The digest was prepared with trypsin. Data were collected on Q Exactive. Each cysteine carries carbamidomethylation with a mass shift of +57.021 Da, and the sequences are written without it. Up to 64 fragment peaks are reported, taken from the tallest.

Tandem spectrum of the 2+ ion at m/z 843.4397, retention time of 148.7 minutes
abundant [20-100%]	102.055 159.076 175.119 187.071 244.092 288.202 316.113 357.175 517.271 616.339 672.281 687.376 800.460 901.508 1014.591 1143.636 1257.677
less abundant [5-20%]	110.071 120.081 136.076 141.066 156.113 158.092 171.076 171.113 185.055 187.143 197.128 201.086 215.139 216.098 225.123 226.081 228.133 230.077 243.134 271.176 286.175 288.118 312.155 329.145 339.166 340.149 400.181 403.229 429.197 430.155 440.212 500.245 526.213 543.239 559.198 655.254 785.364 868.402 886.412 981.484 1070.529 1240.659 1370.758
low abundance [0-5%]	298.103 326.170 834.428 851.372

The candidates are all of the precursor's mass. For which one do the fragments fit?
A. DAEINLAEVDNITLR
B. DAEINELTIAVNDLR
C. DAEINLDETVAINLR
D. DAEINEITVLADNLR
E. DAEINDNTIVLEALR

B - DAEINELTIAVNDLR.

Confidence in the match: high, 99%
Peaks accounted for: y2 (288.202); b2 (187.071); b3 (316.113); y8 (901.508); y6 (687.376); y11 (1257.677); a2 (159.076); y9 (1014.591); y7 (800.460); immonium E (102.055); y5 (616.339); y1 (175.119); y4 (517.271); int NE (244.092); y10 (1143.636); b6 (672.281); int EIN (357.175); int LT (215.139); b4 (429.197); int LT-H2O (197.128); b8-H2O (868.402); b7 (785.364); y12 (1370.758); y1-NH3 (158.092); int IN (228.133); y2-NH3 (271.176); int ND (230.077); y11-NH3 (1240.659); b9-H2O (981.484); int NE-CO (216.098); b8 (886.412); int EIN-H2O (339.166); int AV (171.113); int AVND (400.181); int LT-CO (187.143); int AE (201.086); b5 (543.239); int EI (243.134); a3 (288.118); b5-NH3 (526.213); y3 (403.229); b6-NH3 (655.254); int NE-H2O (226.081); int EI-H2O (225.123); int VND (329.145); int TIA (286.175); y4-NH3 (500.245); b10 (1070.529); b3-H2O (298.103); precursor-H2O^2 (834.428)